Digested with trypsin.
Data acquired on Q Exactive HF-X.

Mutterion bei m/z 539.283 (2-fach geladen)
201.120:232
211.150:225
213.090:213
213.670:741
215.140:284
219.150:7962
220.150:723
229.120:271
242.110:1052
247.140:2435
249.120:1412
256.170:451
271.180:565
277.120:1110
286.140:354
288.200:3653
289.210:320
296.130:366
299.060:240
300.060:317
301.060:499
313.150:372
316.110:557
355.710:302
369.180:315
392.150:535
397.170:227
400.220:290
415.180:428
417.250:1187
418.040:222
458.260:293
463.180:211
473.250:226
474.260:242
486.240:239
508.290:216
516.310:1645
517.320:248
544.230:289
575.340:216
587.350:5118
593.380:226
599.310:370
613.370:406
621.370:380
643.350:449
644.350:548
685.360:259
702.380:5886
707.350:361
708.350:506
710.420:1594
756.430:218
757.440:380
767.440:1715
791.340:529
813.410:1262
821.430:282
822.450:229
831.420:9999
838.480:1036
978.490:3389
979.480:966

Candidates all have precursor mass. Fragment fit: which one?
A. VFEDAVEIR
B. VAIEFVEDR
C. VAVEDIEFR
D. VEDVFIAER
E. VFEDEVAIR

A

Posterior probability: 99%
What each peak is:
- 219.150: a2
- 229.120: internal VE
- 247.140: b2
- 271.180: y2-NH3
- 277.120: internal FE
- 286.140: internal DAV
- 288.200: y2
- 400.220: y3-NH3
- 415.180: internal EDAV
- 417.250: y3
- 463.180: internal FEDA
- 516.310: y4
- 544.230: b5-H2O
- 587.350: y5
- 685.360: y6-NH3
- 702.380: y6
- 813.410: y7-H2O
- 831.420: y7
- 978.490: y8